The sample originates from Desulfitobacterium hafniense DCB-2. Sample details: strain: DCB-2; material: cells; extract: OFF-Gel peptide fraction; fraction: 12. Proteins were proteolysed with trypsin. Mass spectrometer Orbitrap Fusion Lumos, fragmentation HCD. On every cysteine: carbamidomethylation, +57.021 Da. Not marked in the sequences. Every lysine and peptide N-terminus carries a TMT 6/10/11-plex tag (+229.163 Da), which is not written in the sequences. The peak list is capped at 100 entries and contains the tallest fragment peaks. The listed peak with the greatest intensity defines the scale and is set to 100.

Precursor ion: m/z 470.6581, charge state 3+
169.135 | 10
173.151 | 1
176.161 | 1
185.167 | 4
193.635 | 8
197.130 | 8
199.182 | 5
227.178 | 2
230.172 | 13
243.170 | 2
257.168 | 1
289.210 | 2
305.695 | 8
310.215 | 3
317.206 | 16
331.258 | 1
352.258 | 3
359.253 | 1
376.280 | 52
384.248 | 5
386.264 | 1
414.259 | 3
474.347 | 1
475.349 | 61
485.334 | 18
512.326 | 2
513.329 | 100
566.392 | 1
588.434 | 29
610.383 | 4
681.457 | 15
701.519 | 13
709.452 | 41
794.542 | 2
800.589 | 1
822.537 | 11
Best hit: SPVPVLLVK 99%
Modifications: only the fixed ones
Precursor error: +7.2 ppm
Share of listed intensity explained: 91%
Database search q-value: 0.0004
Taxon: Desulfitobacterium hafniense
Neutral mass: 1408.952 Da
Ion assignments: 169.135 is int. PV-CO, 197.130 is int. PV, 199.182 is int. LL-CO, 227.178 is int. LL, 230.172 is whole tag, 289.210 is a1, 310.215 is int. PVL, 317.206 is b1, 359.253 is y1-NH3, 376.280 is y1, 386.264 is a2, 414.259 is b2, 475.349 is y2, 485.334 is a3, 513.329 is b3, 588.434 is y3, 610.383 is b4, 681.457 is a5, 701.519 is y4, 709.452 is b5, 794.542 is a6, 800.589 is y5, 822.537 is b6